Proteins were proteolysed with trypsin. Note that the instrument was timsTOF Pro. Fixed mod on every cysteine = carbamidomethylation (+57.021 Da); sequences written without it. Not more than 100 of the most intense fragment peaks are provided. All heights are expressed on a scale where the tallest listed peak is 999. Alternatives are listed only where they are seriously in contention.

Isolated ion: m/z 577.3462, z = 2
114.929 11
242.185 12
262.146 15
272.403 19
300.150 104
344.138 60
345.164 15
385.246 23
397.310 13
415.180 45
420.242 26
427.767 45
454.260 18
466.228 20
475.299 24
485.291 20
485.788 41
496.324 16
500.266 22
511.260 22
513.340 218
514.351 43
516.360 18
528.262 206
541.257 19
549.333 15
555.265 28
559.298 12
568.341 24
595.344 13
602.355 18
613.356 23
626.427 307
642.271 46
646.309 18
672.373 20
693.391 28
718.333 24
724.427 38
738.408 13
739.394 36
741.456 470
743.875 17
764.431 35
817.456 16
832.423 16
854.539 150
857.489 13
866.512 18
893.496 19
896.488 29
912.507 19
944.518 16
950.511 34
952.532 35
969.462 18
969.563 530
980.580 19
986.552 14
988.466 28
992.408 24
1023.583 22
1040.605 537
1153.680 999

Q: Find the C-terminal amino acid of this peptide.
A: Arginine, written R.

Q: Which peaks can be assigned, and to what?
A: 513.34 (y4) | 626.43 (y5 +I) | 741.46 (y6 +D) | 854.54 (y7 +L) | 427.77 (y7²⁺) | 969.56 (y8 +D) | 485.29 (y8²⁺) | 1040.61 (y9 +A) | 300.15 (b3 +IAD) | 528.26 (b5 +LD) | 738.41 (b7 +IP) | 496.32 (y4-NH3) | 724.43 (y6-NH3) | 952.53 (y8-NH3) | 1023.58 (y9-NH3) | 500.27 (a5) | 568.34 (precursor-H2O²⁺) | 1153.68 (precursor) | 242.19 (internal IK) | 415.18 (internal ADLD)

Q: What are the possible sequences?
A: IADLDIPIKR - very high

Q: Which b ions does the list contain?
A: b3, b5 and b7.

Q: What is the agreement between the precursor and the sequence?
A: The m/z calculates to 577.3506, so the error is -7.6 ppm.

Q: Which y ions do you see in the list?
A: y4, y5, y6, y7, y8 and y9.